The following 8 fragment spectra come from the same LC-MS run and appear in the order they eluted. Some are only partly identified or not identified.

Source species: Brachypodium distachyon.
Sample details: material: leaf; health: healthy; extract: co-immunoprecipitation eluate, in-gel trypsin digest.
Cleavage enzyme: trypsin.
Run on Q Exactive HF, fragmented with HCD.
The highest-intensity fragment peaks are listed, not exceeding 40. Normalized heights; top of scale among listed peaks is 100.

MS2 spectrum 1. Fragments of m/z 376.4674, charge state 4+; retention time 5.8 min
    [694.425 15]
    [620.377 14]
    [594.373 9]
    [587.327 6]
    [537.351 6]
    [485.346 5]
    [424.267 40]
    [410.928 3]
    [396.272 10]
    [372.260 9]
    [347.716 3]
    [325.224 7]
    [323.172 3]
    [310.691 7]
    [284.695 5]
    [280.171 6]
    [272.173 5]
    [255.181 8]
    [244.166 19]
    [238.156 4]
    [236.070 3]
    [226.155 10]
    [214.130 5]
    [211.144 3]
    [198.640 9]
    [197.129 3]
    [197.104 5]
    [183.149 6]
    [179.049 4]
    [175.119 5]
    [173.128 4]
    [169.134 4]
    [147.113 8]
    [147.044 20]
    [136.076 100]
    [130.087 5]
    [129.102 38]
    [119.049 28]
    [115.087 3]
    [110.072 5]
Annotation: 147.113 y1, 244.166 y2, 372.260 y3, 485.346 y4, 587.327 b5, 129.102 y1-H2O, 130.087 y1-NH3, 226.155 y2-H2O, 284.695 y5-H2O^2, 424.267 internal GRPL, 136.076 imm(Y)
Hits:
#1 YGRPLLGC[Carbamidomethyl]TIKPK: 85%
Molecular formula: C68H115N19O17S
Monoisotopic mass: 1501.8439 Da
Share of listed intensity explained: 54%

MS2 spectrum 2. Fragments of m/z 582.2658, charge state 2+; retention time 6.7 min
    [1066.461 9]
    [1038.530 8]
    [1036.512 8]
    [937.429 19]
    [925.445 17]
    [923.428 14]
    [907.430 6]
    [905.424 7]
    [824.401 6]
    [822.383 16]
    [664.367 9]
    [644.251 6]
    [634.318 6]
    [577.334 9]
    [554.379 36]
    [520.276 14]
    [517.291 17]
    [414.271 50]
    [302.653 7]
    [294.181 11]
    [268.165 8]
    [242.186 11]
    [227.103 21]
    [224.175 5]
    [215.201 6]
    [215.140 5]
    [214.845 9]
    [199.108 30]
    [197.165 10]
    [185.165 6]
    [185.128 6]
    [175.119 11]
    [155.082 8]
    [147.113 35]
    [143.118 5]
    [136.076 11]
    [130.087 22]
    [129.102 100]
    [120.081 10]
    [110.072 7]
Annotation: 147.113 y1, 294.181 y2, 520.276 y4, 634.318 y5, 937.429 y8, 1066.461 y9, 227.103 b2, 644.251 b6, 129.102 y1-H2O, 130.087 y1-NH3, 199.108 a2, 120.081 imm(F)
Hits:
#1 PESTDNPEFK: 99%
Molecular formula: C50H74N12O20
Monoisotopic mass: 1162.5142 Da
Share of listed intensity explained: 47%
Taxon: Brachypodium distachyon
Termini: one end was not made by the enzyme

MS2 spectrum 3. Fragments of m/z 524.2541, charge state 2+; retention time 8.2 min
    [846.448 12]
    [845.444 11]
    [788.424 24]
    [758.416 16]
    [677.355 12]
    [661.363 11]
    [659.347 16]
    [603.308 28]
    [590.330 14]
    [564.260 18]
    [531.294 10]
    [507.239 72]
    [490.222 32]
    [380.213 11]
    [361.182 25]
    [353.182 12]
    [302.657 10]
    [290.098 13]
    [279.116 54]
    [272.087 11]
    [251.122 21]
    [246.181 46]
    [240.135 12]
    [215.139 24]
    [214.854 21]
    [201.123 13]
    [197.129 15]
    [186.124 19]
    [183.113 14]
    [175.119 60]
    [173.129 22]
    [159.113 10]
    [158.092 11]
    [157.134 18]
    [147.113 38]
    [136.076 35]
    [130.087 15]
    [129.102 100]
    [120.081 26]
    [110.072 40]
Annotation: 175.119 y1, 531.294 y5, 659.347 y6, 758.416 y7, 290.098 b3, 158.092 y1-NH3, 272.087 b3-H2O
Hits:
#1 SSDVQAS[Formyl]LGR: 35%

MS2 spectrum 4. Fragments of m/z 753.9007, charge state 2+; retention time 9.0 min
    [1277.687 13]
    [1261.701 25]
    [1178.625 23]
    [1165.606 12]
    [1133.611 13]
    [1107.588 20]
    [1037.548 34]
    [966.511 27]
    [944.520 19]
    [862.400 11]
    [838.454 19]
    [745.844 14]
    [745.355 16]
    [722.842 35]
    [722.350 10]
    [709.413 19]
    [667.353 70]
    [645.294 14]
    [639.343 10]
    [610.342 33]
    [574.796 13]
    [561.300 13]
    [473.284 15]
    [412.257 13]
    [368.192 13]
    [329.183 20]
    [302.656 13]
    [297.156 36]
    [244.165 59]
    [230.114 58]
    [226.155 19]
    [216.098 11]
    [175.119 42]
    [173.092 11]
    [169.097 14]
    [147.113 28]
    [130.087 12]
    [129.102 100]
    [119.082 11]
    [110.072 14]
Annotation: 175.119 y1, 944.520 y8, 1107.588 y9, 1178.625 y10, 1277.687 y11, 639.343 y11^2, 230.114 b2, 329.183 b3
Hits:
#1 TQVAYGS[Formyl]KNEIIR: 35%

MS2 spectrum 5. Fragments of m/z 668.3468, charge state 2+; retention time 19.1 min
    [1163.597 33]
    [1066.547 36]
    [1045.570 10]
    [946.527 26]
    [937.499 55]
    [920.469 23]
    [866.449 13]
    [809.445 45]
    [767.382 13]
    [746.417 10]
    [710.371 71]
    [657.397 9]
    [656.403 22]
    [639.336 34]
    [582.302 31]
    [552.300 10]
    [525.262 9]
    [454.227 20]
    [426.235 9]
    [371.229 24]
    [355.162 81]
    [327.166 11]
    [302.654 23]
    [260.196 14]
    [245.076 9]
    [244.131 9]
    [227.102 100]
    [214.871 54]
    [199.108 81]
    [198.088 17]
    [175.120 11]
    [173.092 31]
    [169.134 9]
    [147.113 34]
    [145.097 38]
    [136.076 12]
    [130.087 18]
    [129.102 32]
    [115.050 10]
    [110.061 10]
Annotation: 147.113 y1, 260.196 y2, 552.300 y4, 639.336 y5, 710.371 y6, 809.445 y7, 937.499 y8, 1066.547 y9, 1163.597 y10, 582.302 y10^2, 173.092 b2, 129.102 y1-H2O, 130.087 y1-NH3, 371.229 y3-H2O, 920.469 y8-NH3, 525.262 y9-NH3^2, 145.097 a2, 199.108 internal TP, 227.102 internal PE, 355.162 internal PEQ, 454.227 internal PEQV, 136.076 imm(Y)
Hits:
#1 ATPEQVASYT[Formyl]LK: 80%
#2 ATPEQVAS[Formyl]YTLK: 5%
Taxon: Brachypodium distachyon

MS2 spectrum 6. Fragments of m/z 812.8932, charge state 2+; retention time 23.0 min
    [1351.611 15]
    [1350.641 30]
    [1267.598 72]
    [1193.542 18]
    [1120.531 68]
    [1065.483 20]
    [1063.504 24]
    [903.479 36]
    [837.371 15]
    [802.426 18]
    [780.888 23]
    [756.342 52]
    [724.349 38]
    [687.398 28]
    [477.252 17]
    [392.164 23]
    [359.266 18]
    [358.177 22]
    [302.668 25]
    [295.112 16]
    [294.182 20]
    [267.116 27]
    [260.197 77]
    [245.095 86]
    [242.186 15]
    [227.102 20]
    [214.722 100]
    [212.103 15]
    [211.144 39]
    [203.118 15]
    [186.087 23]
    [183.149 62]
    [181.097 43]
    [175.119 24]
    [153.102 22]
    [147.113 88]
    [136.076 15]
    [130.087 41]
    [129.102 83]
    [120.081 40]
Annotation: 147.113 y1, 260.197 y2, 359.266 y3, 687.398 y6, 802.426 y7, 903.479 y8, 1063.504 y9, 1120.531 y10, 1267.598 y11, 756.342 y13^2, 211.144 b2, 358.177 b3, 129.102 y1-H2O, 130.087 y1-NH3, 242.186 y2-H2O, 1350.641 y12-CH4SO, 724.349 y13-CH4SO^2, 294.182 b3-CH4SO, 183.149 a2, 780.888 precursor-CH4SO^2, 245.095 internal PM[Oxidation], 267.116 internal M[Oxidation]F-CO, 295.112 internal M[Oxidation]F, 392.164 internal PM[Oxidation]F, 120.081 imm(F)
Hits:
#1 LPM[Oxidation]FGC[Carbamidomethyl]TDAT[Formyl]QVLK: 85%
Molecular formula: C70H113N17O23S2
Monoisotopic mass: 1623.7637 Da
Share of listed intensity explained: 73%

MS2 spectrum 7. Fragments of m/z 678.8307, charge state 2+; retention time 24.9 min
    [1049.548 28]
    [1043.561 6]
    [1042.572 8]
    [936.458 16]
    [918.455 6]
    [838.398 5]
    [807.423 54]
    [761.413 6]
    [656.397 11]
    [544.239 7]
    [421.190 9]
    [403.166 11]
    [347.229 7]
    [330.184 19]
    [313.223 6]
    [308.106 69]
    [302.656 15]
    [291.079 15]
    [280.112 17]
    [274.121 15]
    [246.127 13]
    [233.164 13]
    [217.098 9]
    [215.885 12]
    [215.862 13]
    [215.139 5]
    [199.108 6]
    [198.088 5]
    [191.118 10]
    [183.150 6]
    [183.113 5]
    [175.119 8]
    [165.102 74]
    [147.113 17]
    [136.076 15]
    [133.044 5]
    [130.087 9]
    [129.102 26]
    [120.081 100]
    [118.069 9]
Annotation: 147.113 y1, 347.229 y3, 807.423 y7, 936.458 y8, 1049.548 y9, 308.106 b2, 421.190 b3, 129.102 y1-H2O, 130.087 y1-NH3, 918.455 y8-H2O, 280.112 a2, 199.108 internal PT, 246.127 internal C[Carbamidomethyl]L-CO, 274.121 internal C[Carbamidomethyl]L, 403.166 internal C[Carbamidomethyl]LE, 120.081 imm(F), 133.044 imm(C(cam))
Hits:
#1 FC[Carbamidomethyl]LEPTS[Formyl]FTVK: 55%
#2 FC[Carbamidomethyl]LEPT[Formyl]SFTVK: 30%
Taxon: Brachypodium distachyon

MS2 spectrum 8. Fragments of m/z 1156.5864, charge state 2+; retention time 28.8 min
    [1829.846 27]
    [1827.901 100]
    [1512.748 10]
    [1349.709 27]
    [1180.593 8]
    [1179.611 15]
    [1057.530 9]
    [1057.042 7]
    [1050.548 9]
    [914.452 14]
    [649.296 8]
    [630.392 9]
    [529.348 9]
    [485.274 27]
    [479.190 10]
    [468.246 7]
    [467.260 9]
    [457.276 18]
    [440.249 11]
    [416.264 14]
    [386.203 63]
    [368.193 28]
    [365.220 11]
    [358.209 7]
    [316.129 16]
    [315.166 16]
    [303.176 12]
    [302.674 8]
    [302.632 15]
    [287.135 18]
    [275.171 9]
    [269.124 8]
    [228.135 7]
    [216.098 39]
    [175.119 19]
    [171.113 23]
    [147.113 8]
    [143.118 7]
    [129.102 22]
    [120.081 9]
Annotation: 175.119 y1, 303.176 y2, 416.264 y3, 529.348 y4, 630.392 y5, 1050.548 y8, 1179.611 y9, 1349.709 y11, 1512.748 y12, 1827.901 y14, 914.452 y14^2, 171.113 b2, 386.203 b4, 485.274 b5, 368.193 b4-H2O, 467.260 b5-H2O, 468.246 b5-NH3, 143.118 a2, 358.209 a4, 457.276 a5, 216.098 internal SQ, 228.135 internal QV, 269.124 internal ASQ-H2O, 287.135 internal ASQ, 315.166 internal SQV, 316.129 internal PW[Dioxidation], 479.190 internal PW[Dioxidation]Y, 649.296 internal PW[Dioxidation]YGI
Hits:
#1 VASQVPW[Dioxidation]YGIEQEYTLLQR: 85%
Molecular formula: C105H158N26O33
Monoisotopic mass: 2311.1485 Da
Share of listed intensity explained: 79%
Taxon: Brachypodium distachyon